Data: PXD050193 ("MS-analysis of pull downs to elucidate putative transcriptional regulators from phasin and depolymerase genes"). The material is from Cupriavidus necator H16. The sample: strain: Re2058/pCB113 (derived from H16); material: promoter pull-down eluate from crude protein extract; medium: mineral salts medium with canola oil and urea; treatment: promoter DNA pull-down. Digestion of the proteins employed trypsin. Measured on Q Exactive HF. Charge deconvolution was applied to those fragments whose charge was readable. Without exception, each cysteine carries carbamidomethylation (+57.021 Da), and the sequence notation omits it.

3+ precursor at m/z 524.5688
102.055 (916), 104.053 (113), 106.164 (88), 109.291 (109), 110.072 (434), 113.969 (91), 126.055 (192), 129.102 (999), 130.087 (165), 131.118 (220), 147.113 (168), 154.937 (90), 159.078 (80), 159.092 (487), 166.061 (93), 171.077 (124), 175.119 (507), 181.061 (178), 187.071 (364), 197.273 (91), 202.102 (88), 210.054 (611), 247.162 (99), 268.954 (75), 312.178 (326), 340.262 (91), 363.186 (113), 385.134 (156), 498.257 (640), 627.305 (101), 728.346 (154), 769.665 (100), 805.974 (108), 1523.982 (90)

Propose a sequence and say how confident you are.
(pyro)-QSGEMKEATEWHR, 0.99

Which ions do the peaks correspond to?
- y1, 175.119
- y2, 312.178
- y3, 498.257
- y4, 627.305
- y5, 728.346
- b4, 385.134
- b2-H2O, 181.061
- a2, 171.077
- imm(E), 102.055
- imm(M), 104.053
- imm(H), 110.072
- imm(W), 159.092

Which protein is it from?
Single-stranded DNA-binding protein (ssb, P59927), residues 43 to 55.

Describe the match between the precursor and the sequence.
A theoretical m/z of 524.5684 puts the error at +0.7 ppm.